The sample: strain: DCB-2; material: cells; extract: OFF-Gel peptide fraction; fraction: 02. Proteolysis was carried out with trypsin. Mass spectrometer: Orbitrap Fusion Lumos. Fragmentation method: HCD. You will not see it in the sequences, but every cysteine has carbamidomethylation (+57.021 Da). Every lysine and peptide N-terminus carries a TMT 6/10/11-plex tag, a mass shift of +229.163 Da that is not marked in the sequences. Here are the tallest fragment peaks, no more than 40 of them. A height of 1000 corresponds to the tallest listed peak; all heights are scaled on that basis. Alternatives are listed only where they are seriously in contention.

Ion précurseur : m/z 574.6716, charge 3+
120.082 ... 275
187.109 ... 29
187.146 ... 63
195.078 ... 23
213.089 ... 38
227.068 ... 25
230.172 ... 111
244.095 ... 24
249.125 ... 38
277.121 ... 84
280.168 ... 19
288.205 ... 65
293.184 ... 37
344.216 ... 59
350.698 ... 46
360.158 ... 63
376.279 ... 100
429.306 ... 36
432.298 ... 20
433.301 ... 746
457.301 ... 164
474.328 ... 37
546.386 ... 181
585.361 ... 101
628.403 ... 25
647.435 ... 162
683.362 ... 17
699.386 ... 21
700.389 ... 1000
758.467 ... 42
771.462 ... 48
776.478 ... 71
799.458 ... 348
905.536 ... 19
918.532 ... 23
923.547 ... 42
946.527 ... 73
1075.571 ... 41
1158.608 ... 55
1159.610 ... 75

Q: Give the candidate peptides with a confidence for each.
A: GGLQDVFETIGK
Match confidence: 99%

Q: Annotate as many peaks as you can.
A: 376.279 [y1], 433.301 [y2], 546.386 [y3], 647.435 [y4], 776.478 [y5], 923.547 [y6], 344.216 [b2], 457.301 [b3], 585.361 [b4], 700.389 [b5], 799.458 [b6], 946.527 [b7], 1075.571 [b8], 758.467 [y5-H2O], 905.536 [y6-H2O], 683.362 [b5-NH3], 1158.608 [b9-H2O], 429.306 [a3], 771.462 [a6], 918.532 [a7], 244.095 [internal QD], 249.125 [internal FE-CO], 277.121 [internal FE], 120.082 [imm. F], 230.172 [whole tag], 1159.610 [b9-H2O M+1]

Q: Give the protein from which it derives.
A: Stage 0 sporulation protein A homolog (Dhaf_0198, B8FZI3), residues 150 to 161.

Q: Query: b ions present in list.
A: b2, b3, b4, b5, b6, b7 and b8.

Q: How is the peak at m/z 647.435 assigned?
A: m/z 647.435 is assigned as y4, that is, the last 4 residues (TIGK), charge 1+.